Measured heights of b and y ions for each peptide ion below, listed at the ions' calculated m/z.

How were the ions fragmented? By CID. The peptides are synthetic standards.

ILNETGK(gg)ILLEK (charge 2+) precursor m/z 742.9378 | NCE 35
227.175	3	b2
276.155	10	y2
341.218	7	b3
389.239	25	y3
429.276	1	y6²⁺
457.787	1	y7²⁺
470.261	8	b4
502.324	33	y4
508.311	5	y8²⁺
548.822	1	b9²⁺
571.309	7	b5
572.832	7	y9²⁺
615.408	24	y5
628.330	6	b6
629.854	100	y10²⁺
669.885	4	b11²⁺
686.396	48	y11²⁺
857.545	10	y6
870.468	16	b7
914.567	48	y7
983.552	20	b8
1015.615	49	y8
1096.636	25	b9
1144.657	20	y9
1209.720	21	b10
1258.700	23	y10
1338.763	13	b11

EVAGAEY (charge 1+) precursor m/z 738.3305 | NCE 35
300.155	3	b3
311.124	12	y2
357.177	4	b4
382.161	8	y3
428.214	28	b5
439.182	8	y4
510.219	33	y5
557.257	100	b6

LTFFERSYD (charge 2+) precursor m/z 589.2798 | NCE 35
215.139	18	b2
297.108	8	y2
362.207	5	b3
384.140	3	y3
397.713	3	b6²⁺
441.229	2	b7²⁺
482.214	67	y7²⁺
509.276	47	b4
522.761	73	b8²⁺
532.738	17	y8²⁺
540.241	20	y4
638.318	5	b5
669.284	38	y5
794.420	15	b6
816.352	55	y6
881.452	21	b7
963.421	100	y7
1044.515	10	b8
1064.468	7	y8

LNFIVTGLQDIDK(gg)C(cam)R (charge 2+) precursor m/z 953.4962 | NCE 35
335.150	8	y2
375.203	28	b3
488.287	10	b4
524.746	1	y7²⁺
577.287	30	y3
587.355	10	b5
609.798	2	y9²⁺
660.322	6	y10²⁺
688.403	7	b6
692.314	43	y4
709.856	9	y11²⁺
745.424	8	b7
766.398	8	y12²⁺
805.398	23	y5
839.933	31	y13²⁺
858.508	17	b8
896.954	34	y14²⁺
920.425	45	y6
986.567	6	b9
1048.484	49	y7
1101.594	9	b10
1161.568	25	y8
1214.678	10	b11
1218.590	83	y9
1319.637	100	y10
1329.705	8	b12
1418.706	52	y11
1531.790	5	y12
1571.843	7	b13
1731.873	4	b14

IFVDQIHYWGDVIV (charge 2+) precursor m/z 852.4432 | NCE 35
330.239	1	y3
427.232	2	b7²⁺
475.255	2	b4
494.748	2	y8²⁺
502.287	2	y5
508.764	2	b8²⁺
551.290	2	y9²⁺
601.803	2	b9²⁺
615.319	2	y10²⁺
630.314	3	b10²⁺
672.833	2	y11²⁺
688.366	33	y6
716.398	4	b6
722.367	3	y12²⁺
737.362	97	b12²⁺
793.904	100	b13²⁺
795.901	5	y13²⁺
988.489	3	y8
1016.520	2	b8
1101.573	2	y9
1202.599	9	b9
1229.631	2	y10
1259.621	1	b10
1344.658	3	y11
1374.648	8	b11
1473.716	14	b12

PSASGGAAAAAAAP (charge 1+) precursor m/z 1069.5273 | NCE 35
528.241	2	b7
599.278	5	b8
670.315	8	b9
741.353	12	b10
812.390	28	b11
883.427	100	b12
885.442	2	y12

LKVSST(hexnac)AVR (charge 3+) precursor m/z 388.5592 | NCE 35
137.597	100	y2²⁺
175.119	1	y1
242.186	7	b2
274.187	11	y2
341.255	2	b3
345.224	8	y3
368.695	2	y5²⁺
410.227	1	b6²⁺
428.287	2	b4
445.745	13	b7²⁺
461.746	6	y7²⁺
515.319	2	b5
525.793	6	y8²⁺

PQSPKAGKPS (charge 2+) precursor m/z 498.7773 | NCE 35
203.103	72	y2
226.119	52	b2
313.151	40	b3
331.198	2	y3
342.706	2	y7²⁺
386.222	7	y8²⁺
388.219	9	y4
397.730	13	b8²⁺
410.203	1	b4
446.256	25	b9²⁺
450.251	15	y9²⁺
459.256	12	y5
538.298	6	b5
587.351	5	y6
609.336	6	b6
666.357	12	b7
684.404	56	y7
771.436	100	y8
794.452	89	b8
899.495	3	y9

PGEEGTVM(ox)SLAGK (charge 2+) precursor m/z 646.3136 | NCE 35
204.134	5	y2
275.171	9	y3
284.124	15	b3
388.255	4	y4
413.167	22	b4
440.234	22	y9²⁺
470.188	2	b5
475.287	12	y5
504.755	2	y10²⁺
571.236	100	b6
597.787	1	y12²⁺
622.323	17	y6
670.304	4	b7
721.391	14	y7
817.340	4	b8
822.439	9	y8
879.460	44	y9
904.372	2	b9
1008.503	16	y10
1017.456	5	b10
1088.493	9	b11
1137.546	6	y11
1145.514	4	b12
1194.567	10	y12

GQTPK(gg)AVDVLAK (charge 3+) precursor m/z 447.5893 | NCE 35
147.113	2	y1
186.087	17	b2
218.150	3	y2
273.168	2	y5²⁺
287.135	11	b3
313.666	6	b5²⁺
322.703	19	y6²⁺
331.234	10	y3
349.185	3	b6²⁺
358.221	10	y7²⁺
384.188	6	b4
398.719	8	b7²⁺
430.302	16	y4
479.290	6	y8²⁺
505.767	2	b9²⁺
527.816	49	y9²⁺
545.329	51	y5
562.309	3	b10²⁺
578.340	100	y10²⁺
597.828	2	b11²⁺
626.326	5	b5
642.370	1	y11²⁺
644.398	22	y6
697.363	5	b6
715.435	22	y7
796.431	1	b7

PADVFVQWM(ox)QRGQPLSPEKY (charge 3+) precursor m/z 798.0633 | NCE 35
284.124	11	b3
310.176	3	y2
383.193	9	b4
530.261	8	b5
536.271	14	y4
587.814	4	y10²⁺
623.304	10	y5
629.329	8	b6
651.844	13	y11²⁺
687.835	3	b11²⁺
716.346	5	b12²⁺
725.361	22	y12²⁺
736.388	2	y6
757.388	18	b7
780.375	16	b13²⁺
818.401	15	y13²⁺
828.901	2	b14²⁺
833.440	25	y7
882.430	31	y14²⁺
885.443	10	b15²⁺
928.959	12	b16²⁺
931.965	31	y15²⁺
943.467	3	b8
961.499	1	y8
1005.499	100	y16²⁺
1018.520	5	y9
1042.007	5	b18²⁺
1055.033	20	y17²⁺
1090.503	3	b9
1106.054	7	b19²⁺
1112.546	53	y18²⁺
1148.065	32	y19²⁺
1218.561	1	b10
1559.742	3	b13